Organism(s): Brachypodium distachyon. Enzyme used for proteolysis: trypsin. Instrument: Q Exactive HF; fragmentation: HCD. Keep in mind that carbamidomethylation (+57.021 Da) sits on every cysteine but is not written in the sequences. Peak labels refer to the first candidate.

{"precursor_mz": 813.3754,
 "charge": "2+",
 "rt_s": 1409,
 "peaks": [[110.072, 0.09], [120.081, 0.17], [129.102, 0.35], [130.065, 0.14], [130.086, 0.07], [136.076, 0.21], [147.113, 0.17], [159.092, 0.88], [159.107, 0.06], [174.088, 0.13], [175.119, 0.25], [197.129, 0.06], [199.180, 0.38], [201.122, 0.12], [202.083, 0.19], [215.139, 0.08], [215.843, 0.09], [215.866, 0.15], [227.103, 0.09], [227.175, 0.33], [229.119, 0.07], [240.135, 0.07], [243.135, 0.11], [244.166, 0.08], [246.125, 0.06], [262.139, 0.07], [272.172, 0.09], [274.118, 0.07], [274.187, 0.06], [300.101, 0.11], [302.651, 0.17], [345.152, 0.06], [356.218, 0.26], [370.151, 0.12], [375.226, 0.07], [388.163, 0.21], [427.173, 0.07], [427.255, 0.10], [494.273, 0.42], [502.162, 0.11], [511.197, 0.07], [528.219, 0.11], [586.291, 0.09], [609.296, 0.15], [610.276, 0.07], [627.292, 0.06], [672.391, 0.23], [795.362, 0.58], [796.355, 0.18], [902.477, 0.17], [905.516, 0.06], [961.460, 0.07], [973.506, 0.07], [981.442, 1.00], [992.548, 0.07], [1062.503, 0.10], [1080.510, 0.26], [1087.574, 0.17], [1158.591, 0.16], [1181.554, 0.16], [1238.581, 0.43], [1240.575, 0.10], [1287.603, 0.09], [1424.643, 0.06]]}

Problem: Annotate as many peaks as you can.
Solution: imm. Y 136.076, imm. W 159.092, a2 174.088, y1 175.119, int. TV 201.122, b2 202.083, int. SW-28 246.125, int. SW 274.118, y2 274.187, b3-18 370.151, b3 388.163, b4-18 427.173, y4 494.273, b5-18 528.219, y5 609.296, b6-18 627.292, y7 795.362, y8 981.442, y9-18 1062.503, y9 1080.510, y10 1181.554, y11 1238.581

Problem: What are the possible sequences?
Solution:
- NSWGTVWGEDGYVR (99%)